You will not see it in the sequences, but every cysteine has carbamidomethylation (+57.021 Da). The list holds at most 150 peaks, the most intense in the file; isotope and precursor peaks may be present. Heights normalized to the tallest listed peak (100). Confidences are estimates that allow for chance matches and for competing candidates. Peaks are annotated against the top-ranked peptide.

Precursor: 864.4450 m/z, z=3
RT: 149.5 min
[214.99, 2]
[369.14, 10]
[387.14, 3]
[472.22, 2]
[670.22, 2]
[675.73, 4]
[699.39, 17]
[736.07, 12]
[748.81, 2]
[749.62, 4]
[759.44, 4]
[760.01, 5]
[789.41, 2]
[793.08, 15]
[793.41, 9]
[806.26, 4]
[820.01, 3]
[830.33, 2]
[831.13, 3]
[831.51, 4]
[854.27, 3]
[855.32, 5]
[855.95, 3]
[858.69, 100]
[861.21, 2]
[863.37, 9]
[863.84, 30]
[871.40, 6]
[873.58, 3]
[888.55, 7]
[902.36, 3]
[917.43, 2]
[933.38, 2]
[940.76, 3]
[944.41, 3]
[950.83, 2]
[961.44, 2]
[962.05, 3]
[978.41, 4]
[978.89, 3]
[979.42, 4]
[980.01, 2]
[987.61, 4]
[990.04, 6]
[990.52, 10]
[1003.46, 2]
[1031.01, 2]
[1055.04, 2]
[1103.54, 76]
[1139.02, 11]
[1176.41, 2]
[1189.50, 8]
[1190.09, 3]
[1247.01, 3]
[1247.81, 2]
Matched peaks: b2 at 214.99 | b4-18 at 369.14 | b4 at 387.14 | y4 at 472.22 | b7 at 670.22 | b12(2+) at 675.73 | y12(2+) at 699.39 | y19(3+) at 736.07 | y21(3+) at 793.08 | precursor-18(3+) at 858.69 | y16(2+) at 961.44 | y17(2+) at 990.04 | y19(2+) at 1103.54 | y20(2+) at 1139.02
Proposed peptide: VDTAPEGFDYVRPLDDEAEIIVK
Match probability: 0.99
Precursor mass error: +12.7 ppm
Backbone bonds with an ion: 8 of 22
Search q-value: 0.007
Organism: Desulfococcus multivorans

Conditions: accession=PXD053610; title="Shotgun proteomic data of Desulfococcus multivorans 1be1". Species sampled: Desulfococcus multivorans DSM 2059. The sample: strain: 1be1 (DSM 2059); material: cells; extract: whole-cell lysate, tryptic digest (soluble proteins, shotgun). Proteins were subjected to digestion with trypsin. The instrument in this experiment was Bruker Daltonics amaZon series. Fragments were measured at unit resolution, so match them within 0.5 m/z.